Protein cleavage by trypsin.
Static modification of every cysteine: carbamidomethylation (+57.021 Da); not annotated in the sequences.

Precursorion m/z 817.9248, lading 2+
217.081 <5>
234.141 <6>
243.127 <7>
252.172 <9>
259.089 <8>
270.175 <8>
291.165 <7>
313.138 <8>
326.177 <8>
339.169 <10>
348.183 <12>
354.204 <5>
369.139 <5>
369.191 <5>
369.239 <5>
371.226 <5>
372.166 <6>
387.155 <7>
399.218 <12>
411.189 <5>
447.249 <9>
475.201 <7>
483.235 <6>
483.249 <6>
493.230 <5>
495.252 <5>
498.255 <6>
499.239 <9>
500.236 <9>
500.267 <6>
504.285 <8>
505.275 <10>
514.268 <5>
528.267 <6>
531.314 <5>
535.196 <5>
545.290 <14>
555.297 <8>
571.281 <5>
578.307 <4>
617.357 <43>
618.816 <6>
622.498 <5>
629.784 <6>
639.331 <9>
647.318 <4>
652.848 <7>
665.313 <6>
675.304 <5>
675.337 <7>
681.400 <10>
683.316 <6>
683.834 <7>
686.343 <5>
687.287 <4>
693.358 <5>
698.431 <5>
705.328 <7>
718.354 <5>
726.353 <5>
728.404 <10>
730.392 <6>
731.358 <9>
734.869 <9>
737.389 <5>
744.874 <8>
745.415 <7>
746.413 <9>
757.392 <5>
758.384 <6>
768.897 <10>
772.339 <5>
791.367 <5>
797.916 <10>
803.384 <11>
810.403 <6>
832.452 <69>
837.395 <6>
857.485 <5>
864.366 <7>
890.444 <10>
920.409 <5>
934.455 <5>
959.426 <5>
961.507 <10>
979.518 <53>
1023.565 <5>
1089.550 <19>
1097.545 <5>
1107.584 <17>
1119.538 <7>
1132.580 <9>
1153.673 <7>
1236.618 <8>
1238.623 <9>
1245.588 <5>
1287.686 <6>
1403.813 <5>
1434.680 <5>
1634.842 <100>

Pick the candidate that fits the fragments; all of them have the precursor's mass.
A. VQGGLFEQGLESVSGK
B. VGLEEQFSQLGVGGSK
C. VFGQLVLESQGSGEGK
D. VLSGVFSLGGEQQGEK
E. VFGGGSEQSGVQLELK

Option B. Matched b and y ions: 3 for A, 15 for B, 0 for C, 0 for D and 0 for E.

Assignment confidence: high
Annotated peaks:
234.141,y(2)
252.172,b(3)-H2O
291.165,y(3)
348.183,y(4)
371.226,a(4)
399.218,b(4)
447.249,y(5)
500.236,LEEQ internal
500.267,a(5)
504.285,y(6)
528.267,b(5)
545.290,y(11)-H2O++
617.357,y(7)
618.816,y(12)++
728.404,y(8)-NH3
731.358,y(14)-NH3++
745.415,y(8)
803.384,b(7)
832.452,y(9)
961.507,y(10)-H2O
979.518,y(10)
1089.550,y(11)-H2O
1107.584,y(11)
1236.618,y(12)